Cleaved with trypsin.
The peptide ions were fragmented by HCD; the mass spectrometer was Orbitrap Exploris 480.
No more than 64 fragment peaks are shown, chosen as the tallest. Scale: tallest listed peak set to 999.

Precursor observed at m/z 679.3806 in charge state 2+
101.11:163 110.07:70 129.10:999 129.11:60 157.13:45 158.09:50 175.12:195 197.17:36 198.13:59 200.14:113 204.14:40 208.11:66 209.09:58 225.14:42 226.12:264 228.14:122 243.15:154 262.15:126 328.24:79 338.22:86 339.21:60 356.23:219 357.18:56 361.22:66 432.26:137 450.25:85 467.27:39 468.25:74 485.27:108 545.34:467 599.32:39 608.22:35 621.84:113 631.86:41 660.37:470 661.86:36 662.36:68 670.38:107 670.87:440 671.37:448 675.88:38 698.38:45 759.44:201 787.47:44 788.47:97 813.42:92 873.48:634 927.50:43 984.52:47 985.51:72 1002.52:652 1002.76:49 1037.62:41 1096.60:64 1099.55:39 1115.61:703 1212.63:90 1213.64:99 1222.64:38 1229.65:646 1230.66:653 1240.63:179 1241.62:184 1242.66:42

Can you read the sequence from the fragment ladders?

Given a precursor m/z of 679.3806 and a charge of 2+, the neutral mass equals 1356.747 Da.

y ladder from the C-terminus, baseline water + proton = 19.018:
y1 175.12: +156.10 = R
y2 262.15: +87.03 = S
y3 361.22: +99.07 = V
y4 432.26: +71.04 = A
y5 545.34: +113.08 = L/I
y6 660.37: +115.03 = D
y7 759.44: +99.07 = V
y8 873.48: +114.04 = N
y9 1002.52: +129.04 = E
y10 1115.61: +113.09 = L/I
y11 1229.65: +114.04 = N
What remains between the final y ion and the whole peptide (MH+)? 128.10 = K

Reading the b ions from the N-terminus, with a proton (1.007) as the start:
b2 243.15: +242.14 = a gap consistent with E + L/I, or K + N
b3 356.23: +113.08 = L/I
b4 485.27: +129.04 = E
b5 599.32: +114.05 = N
b6 698.38: +99.06 = V
b7 813.42: +115.04 = D
b 1096.60: +283.18 = a gap (residues unknown)
Gap between the last b ion and the whole peptide (MH+, less water): 243.14 = a gap consistent with R + S

Peptide: KNIENVDLAVSR | calculated mass: 1356.736 Da. The ladders do not distinguish L from I.

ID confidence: firm
What each peak is: 1115.61 y10+, 1230.66 y11+ iso1, 1002.52 y9+, 1229.65 y11+, 873.48 y8+, 660.37 y6+, 545.34 y5+, 671.37 precursor-NH3++ iso1, 670.87 precursor-NH3++, 226.12 b2-NH3+, 356.23 b3+, 759.44 y7+, 175.12 y1+, 101.11 a1+, 243.15 b2+, 432.26 y4+, 262.15 y2+, 228.14 int(NI), 200.14 int(NI-CO), 485.27 b4+, 670.38 precursor-H2O++, 813.42 b7+, 1212.63 y11-NH3+, 338.22 b3-H2O+, 328.24 a3+, 468.25 b4-NH3+, 985.51 y9-NH3+, 361.22 y3+, 1096.60 b10+, 339.21 b3-NH3+, 129.11 imm R, 357.18 int(NIE), 158.09 y1-NH3+, 984.52 y9-H2O+, 698.38 b6+, 225.14 b2-H2O+, 467.27 b4-H2O+, 599.32 b5+